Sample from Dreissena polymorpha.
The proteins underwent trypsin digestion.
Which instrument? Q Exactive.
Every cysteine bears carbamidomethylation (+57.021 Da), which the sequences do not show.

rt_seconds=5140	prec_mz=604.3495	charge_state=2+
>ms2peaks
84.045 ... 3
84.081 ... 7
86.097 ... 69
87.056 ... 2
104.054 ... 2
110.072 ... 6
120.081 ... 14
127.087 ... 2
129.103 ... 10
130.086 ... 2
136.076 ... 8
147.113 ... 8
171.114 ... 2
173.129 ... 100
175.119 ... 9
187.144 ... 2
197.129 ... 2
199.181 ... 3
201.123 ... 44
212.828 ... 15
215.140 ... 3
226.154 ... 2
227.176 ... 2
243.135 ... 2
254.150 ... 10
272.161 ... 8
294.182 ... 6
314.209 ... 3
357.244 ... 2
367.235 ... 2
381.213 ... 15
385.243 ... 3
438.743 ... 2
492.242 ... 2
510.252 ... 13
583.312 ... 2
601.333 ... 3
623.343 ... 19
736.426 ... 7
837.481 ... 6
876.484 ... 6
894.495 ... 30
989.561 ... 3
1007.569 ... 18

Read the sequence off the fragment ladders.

The precursor, m/z 604.3495 with charge state 2+, has neutral mass 1206.684 Da.

y-ion series, C-terminus onward, starting at 19.018 (water plus a proton):
y1 147.113: +128.095 = K
y2 294.182: +147.069 = F
y3 381.213: +87.031 = S
y4 510.252: +129.039 = E
y5 623.343: +113.091 = L/I
y6 736.426: +113.083 = L/I
y7 837.481: +101.055 = T
y8 894.495: +57.014 = G
y9 1007.569: +113.074 = L/I
Spacing between the final y ion and MH+: 200.12 = a gap (could be L/I + S, or T + V, in either order)

Beginning at a proton (1.007), read the b ions from the N-terminus:
b2 201.123: +200.116 = a gap (could be L/I + S, or T + V, in either order)
b3 314.209: +113.086 = L/I

The steps fix <200.116>LGTLLESFK, where a mass stands for residues that they leave open. I and L are not distinguished.

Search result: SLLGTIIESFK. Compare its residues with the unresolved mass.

200.116 = SL (calculated 200.116)
Calculated mass 1206.686 Da; observed 1206.684 Da.

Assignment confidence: 99%
Assigned peaks: a2 at 173.129, immonium L/I at 86.097, b2 at 201.123, y8 at 894.495, y5 at 623.343, y9 at 1007.569, y3 at 381.213, immonium F at 120.081, y4 at 510.252, y1-H2O at 129.103, internal LGT-H2O at 254.150, y1 at 147.113, internal LGT at 272.161, immonium K-NH3 at 84.081, y6 at 736.426, y7 at 837.481, y2 at 294.182, y8-H2O at 876.484, immonium E-H2O at 84.045, internal TI at 215.140, internal LLGT at 385.243, b3 at 314.209, internal LL-CO at 199.181, y9-H2O at 989.561, internal TI-CO at 187.144, internal TI-H2O at 197.129, y4-H2O at 492.242, internal LL at 227.176, internal IE at 243.135, internal LG at 171.114, y1-NH3 at 130.086, y8-H2O++ at 438.743